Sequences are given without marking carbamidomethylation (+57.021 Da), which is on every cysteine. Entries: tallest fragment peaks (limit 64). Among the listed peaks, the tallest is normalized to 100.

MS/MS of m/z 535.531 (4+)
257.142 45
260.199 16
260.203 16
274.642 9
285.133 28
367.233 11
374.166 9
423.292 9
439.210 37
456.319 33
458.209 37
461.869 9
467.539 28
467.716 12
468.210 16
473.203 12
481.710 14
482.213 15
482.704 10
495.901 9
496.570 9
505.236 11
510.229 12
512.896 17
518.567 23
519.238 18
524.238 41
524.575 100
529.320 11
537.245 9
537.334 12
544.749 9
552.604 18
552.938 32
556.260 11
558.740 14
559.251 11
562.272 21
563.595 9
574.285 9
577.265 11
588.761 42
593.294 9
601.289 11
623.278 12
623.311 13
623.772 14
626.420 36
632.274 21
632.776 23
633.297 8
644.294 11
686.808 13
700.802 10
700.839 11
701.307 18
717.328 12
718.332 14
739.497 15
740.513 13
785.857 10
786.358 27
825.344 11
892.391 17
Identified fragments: y2+ (260.199); y4+ (456.319); y6+ (626.420); y7+ (739.497); b2+ (285.133); b4+ (439.210); b6+ (633.297); b7++ (374.166); b9++ (481.710); b11++ (588.761); b12++ (632.274); b13++ (700.802); b13+++ (467.539); b14+++ (505.236); b15++ (785.857); b15+++ (524.238); b9-NH3++ (473.203); b12-H2O++ (623.278); b12-NH3++ (623.772); a2+ (257.142); internal-GLPV (367.233); internal-LPVL (423.292); b9++ M+1 (482.213); b12++ M+1 (632.776)
Call: HFPGHGNTNVDSHLGLPVLK
Conf.: secure
PTMs: none
Elemental formula: C96H147N29O27
Calculated mass: 2138.1021 Da
Intensity explained: 43%
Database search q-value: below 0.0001
Order taken from the database: H1-F2, P3-G4, H5-G6, T8-N9, V10-D11, P17-V18, L19-K20

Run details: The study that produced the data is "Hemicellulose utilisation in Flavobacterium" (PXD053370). The sample was taken from Flavobacterium sp. F52. The sample: strain: DSM2064 (UW101); material: whole cells; medium: minimal A medium with xyloglucan. enzyme=trypsin. MS/MS acquired on Orbitrap Fusion.